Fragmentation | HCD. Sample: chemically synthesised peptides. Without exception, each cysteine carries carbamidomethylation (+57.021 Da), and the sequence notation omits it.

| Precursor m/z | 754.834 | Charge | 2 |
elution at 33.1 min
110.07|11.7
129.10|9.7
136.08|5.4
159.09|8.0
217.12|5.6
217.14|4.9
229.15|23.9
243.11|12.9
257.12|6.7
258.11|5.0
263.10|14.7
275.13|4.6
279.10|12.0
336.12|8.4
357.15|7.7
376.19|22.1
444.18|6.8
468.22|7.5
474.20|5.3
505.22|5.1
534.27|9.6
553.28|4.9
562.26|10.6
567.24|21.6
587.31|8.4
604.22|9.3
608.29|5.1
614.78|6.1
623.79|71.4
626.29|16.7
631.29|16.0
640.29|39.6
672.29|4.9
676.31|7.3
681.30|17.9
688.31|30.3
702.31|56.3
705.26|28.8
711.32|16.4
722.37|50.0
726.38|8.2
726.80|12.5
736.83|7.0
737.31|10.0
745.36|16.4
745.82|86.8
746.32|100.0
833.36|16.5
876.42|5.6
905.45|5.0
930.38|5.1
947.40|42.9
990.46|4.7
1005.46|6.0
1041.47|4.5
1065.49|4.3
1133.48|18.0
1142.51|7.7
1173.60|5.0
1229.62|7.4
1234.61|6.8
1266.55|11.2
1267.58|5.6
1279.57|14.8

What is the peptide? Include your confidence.
FDLWNKTCSGGHS (prob. 0.99)

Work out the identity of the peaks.
- Imm-H, 110.07
- Imm-W, 159.09
- y2, 243.11
- b2, 263.10
- y4, 357.15
- b3, 376.19
- y5, 444.18
- y9 2+, 474.20
- a4, 534.27
- b4, 562.26
- y10 2+, 567.24
- y6, 604.22
- y11-H2O 2+, 614.78
- y11 2+, 623.79
- y12-H2O 2+, 672.29
- b5, 676.31
- y12 2+, 681.30
- b12 2+, 702.31
- y7, 705.26
- precursor-H2O 2+, 745.82
- precursor-NH3 2+, 746.32
- y8, 833.36
- b7, 905.45
- y9, 947.40
- b8, 1065.49
- y10, 1133.48
- b11, 1266.55